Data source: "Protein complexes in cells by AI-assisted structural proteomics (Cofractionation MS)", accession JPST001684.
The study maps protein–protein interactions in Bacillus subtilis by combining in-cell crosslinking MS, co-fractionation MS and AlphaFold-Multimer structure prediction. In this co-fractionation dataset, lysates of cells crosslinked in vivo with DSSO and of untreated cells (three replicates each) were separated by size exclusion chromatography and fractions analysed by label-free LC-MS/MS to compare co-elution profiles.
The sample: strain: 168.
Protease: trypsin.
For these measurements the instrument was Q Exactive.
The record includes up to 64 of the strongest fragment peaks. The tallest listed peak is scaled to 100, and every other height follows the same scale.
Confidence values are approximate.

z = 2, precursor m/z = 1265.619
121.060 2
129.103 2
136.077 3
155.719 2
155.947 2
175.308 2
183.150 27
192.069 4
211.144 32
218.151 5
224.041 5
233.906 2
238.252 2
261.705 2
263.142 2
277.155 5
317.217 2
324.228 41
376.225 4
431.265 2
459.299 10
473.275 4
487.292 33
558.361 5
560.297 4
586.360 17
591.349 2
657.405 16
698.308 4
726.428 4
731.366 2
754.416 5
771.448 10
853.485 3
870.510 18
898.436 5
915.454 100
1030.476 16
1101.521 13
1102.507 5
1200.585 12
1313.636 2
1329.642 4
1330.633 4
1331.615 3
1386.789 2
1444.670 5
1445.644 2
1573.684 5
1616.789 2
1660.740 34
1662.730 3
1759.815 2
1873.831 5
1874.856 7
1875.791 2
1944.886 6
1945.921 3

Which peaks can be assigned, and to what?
{"y2 +AK": 218.151, "y3 +V": 317.217, "y4 +N": 431.265, "y5 +E": 560.297, "y7 +GN": 731.366, "y9 +PS": 915.454, "y10 +D": 1030.476, "y11 +A": 1101.521, "y12 +V": 1200.585, "y13 +E": 1329.642, "y14 +D": 1444.670, "y15 +E": 1573.684, "y16 +S": 1660.740, "y17 +V": 1759.815, "y18 +N": 1873.831, "y19 +A": 1944.886, "b2 +PI": 211.144, "b3 +L": 324.228, "b4 +Y": 487.292, "b5 +V": 586.360, "b6 +A": 657.405, "b7 +N": 771.448, "b8 +V": 870.510, "b12": 1330.633, "y1-H2O": 129.103, "y9-NH3": 898.436, "b7-NH3": 754.416, "b8-NH3": 853.485, "b12-NH3": 1313.636, "a2": 183.150, "a4": 459.299, "internal YV": 263.142, "internal LY": 277.155, "internal LYV": 376.225, "imm(Y)": 136.077}

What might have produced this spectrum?
#1 PILYVANVSEDEVADPSGNENVAK [near certain, 99%]